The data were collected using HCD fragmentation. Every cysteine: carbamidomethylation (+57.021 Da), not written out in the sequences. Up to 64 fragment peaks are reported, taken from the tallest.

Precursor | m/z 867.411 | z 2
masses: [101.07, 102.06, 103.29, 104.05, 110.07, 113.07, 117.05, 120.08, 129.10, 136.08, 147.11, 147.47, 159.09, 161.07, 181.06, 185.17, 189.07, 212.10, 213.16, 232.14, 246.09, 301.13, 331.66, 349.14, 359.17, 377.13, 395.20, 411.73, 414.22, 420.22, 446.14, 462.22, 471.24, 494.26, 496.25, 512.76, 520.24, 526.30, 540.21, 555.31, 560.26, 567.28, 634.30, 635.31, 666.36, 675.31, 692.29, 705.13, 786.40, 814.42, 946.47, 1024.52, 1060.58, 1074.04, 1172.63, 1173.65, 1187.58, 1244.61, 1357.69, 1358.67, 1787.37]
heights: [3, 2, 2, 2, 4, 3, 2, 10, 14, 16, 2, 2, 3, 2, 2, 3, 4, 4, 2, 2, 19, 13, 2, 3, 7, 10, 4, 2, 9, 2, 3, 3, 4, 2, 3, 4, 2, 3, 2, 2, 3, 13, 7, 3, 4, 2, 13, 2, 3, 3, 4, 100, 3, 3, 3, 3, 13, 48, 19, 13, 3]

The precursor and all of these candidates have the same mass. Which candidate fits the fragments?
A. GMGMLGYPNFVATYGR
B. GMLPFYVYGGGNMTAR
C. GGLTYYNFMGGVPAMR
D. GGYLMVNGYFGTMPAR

Best fit: A
Matched ions (b and y): 13 for A, 1 for B, 0 for C and 0 for D.

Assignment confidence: 99%
Assigned peaks: M immonium = 104.05 | F immonium = 120.08 | Y immonium = 136.08 | a2 = 161.07 | b2 = 189.07 | PN internal = 212.10 | y2 = 232.14 | b3 = 246.09 | a4 = 349.14 | PNF internal = 359.17 | b4 = 377.13 | y3 = 395.20 | y4 = 496.25 | y9²⁺ = 512.76 | y5 = 567.28 | y6 = 666.36 | b7-H2O = 692.29 | y9 = 1024.52 | y10 = 1187.58 | y11 = 1244.61 | y12 = 1357.69